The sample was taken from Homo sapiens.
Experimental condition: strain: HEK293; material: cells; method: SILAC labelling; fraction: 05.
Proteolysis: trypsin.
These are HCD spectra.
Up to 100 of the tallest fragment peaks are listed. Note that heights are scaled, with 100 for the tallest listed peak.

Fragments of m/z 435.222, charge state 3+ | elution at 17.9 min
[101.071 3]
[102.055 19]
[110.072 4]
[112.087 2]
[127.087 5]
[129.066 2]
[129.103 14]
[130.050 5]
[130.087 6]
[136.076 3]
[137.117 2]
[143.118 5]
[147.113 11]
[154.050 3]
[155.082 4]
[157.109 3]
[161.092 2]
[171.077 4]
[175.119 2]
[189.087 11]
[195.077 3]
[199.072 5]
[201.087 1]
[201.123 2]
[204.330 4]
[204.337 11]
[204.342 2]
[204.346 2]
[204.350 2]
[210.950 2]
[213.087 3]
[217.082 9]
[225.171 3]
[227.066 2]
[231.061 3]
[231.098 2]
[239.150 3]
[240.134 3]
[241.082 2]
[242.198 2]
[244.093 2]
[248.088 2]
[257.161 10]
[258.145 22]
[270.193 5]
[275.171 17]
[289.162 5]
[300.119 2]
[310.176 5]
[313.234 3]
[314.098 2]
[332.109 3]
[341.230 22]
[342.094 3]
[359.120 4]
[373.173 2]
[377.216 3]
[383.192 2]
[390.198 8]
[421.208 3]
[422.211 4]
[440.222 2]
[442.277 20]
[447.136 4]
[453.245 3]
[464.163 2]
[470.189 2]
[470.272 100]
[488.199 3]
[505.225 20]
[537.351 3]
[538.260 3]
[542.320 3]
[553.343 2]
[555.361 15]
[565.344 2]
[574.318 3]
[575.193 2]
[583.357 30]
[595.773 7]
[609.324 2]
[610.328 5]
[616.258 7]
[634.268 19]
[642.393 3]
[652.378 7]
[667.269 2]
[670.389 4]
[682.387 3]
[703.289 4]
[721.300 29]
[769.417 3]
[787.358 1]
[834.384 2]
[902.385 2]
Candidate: RIAELSEDDQK
Certainty: near certain, 99%
PTMs: none | Molecular formula: C53H90N16O22 | Monoisotopic mass: 1302.6416 Da | Protein match: GTP-binding protein 4 (GTPBP4, Q9BZE4) | Location: 295-305 | Organism: Homo sapiens
Ions assigned:
147.113 y_1
275.171 y_2
390.198 y_3
505.225 y_4
634.268 y_5
721.300 y_6
834.384 y_7
270.193 b_2
341.230 b_3
470.272 b_4
583.357 b_5
670.389 b_6
129.103 y_1-H2O
130.087 y_1-NH3
257.161 y_2-H2O
258.145 y_2-NH3
373.173 y_3-NH3
488.199 y_4-NH3
616.258 y_5-H2O
703.289 y_6-H2O
127.087 b_2-NH3^2
453.245 b_4-NH3
565.344 b_5-H2O
652.378 b_6-H2O
242.198 a_2
313.234 a_3
442.277 a_4
555.361 a_5
642.393 a_6
189.087 SE-CO internal
199.072 SE-H2O internal
201.087 AE internal
201.123 LS internal
217.082 SE internal
231.061 DD internal
244.093 DQ internal
314.098 SED-H2O internal
332.109 SED internal
359.120 DDQ internal
447.136 SEDD internal
101.071 immonium Q
102.055 immonium E
112.087 immonium R-NH3